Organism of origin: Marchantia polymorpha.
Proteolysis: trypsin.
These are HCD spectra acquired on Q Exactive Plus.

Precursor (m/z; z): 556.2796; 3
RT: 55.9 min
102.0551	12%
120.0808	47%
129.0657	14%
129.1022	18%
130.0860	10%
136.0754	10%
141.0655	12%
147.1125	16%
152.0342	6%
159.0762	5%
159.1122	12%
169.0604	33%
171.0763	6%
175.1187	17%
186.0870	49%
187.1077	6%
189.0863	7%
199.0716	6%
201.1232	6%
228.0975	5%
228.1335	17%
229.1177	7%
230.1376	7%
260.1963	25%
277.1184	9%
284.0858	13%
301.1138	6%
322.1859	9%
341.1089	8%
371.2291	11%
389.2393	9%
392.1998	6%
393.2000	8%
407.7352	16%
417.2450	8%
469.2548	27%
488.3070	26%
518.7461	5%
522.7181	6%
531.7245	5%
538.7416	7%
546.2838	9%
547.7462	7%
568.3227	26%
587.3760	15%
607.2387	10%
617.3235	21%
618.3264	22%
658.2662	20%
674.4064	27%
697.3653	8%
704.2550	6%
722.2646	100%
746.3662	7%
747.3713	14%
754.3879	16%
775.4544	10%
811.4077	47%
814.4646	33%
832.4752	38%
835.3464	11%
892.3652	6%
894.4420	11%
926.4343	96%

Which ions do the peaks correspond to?
147.1125,y1+ +K
260.1963,y2+ +L
389.2393,y3+ +E
488.3070,y4+ +V
587.3760,y5+ +V
674.4064,y6+ +S
775.4544,y7+ +T
832.4752,y8+ +G
607.2387,b5+
722.2646,b6+ +D
835.3464,b7+ +I
892.3652,b8+ +G
129.1022,y1-H2O+
130.0860,y1-NH3+
371.2291,y3-H2O+
814.4646,y8-H2O+
407.7352,y8-H2O++
658.2662,b6-CH4SO+
704.2550,b6-H2O+
531.7245,b10-H2O++
102.0551,imm(E)

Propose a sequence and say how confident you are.
KM(ox)SDEDIGTSVVELK
Match confidence: 0.99
Further peaks fit a co-eluting peptide: GQDGGEVFFR (2+), giving y1+ 175.1187, b2+ 186.0870, b3+ 301.1138, y2+ 322.1859, y3+ 469.2548, y4+ 568.3227, y5+ 697.3653, y6+ 754.3879, y7+ 811.4077, y8+ 926.4343